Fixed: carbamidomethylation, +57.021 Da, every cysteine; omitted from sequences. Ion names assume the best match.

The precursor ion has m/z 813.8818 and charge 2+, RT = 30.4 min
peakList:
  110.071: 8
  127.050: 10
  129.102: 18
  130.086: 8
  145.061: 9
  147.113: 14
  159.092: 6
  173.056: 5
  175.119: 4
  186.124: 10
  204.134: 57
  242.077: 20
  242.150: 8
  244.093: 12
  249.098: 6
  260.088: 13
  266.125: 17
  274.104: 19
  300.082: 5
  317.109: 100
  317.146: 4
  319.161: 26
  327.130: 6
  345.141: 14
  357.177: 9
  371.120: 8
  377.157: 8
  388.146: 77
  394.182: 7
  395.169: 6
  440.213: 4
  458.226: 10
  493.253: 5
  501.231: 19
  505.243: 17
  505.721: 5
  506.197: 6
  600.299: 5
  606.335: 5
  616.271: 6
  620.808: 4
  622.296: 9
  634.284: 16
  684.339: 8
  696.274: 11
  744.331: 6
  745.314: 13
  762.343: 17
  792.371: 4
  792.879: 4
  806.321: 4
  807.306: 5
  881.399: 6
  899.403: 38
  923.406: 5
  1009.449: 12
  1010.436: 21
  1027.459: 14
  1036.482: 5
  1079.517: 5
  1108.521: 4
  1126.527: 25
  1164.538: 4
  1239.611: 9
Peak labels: 110.071 (immonium H); 129.102 (y1-H2O); 130.086 (y1-NH3); 145.061 (b1); 147.113 (y1); 159.092 (immonium W); 173.056 (internal-DG); 186.124 (y2-H2O); 204.134 (y2); 242.077 (b2-H2O); 242.150 (internal-GAL); 244.093 (internal-DGA); 260.088 (b2); 266.125 (internal-QH); 317.109 (b3); 319.161 (y3); 357.177 (internal-DGAL); 377.157 (internal-HQE-H2O); 388.146 (b4); 394.182 (internal-QHQ); 395.169 (internal-HQE); 493.253 (internal-VQHQ); 501.231 (b5); 505.243 (y4); 505.721 (y8-NH3(2+)); 600.299 (b6); 616.271 (y5-H2O); 634.284 (y5); 684.339 (y12(2+)); 744.331 (y6-H2O); 745.314 (y6-NH3); 762.343 (y6); 899.403 (y7); 1009.449 (y8-H2O); 1010.436 (y8-NH3); 1027.459 (y8); 1108.521 (y9-H2O); 1126.527 (y9); 1239.611 (y10)
Suggested sequence: [Carbamyl]-TDGALVQHQEWDGK
Certainty: very high, 99%
PTMs: carbamylation on the N-terminus
Monoisotopic mass: 1625.7434 Da
Explained intensity: 80%
Bonds covered: 13 of 13
Observed mass: 1625.749 Da
Order taken from the database: none

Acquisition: The biological material was derived from Homo sapiens. Recorded for this sample: clinical group: histologically normal; time: adult; material: esophagus; extract: basic reversed-phase peptide fractionation; method: basic reversed-phase fractionation, LTQ Orbitrap Velos; fraction: 12. Dissociation method: HCD.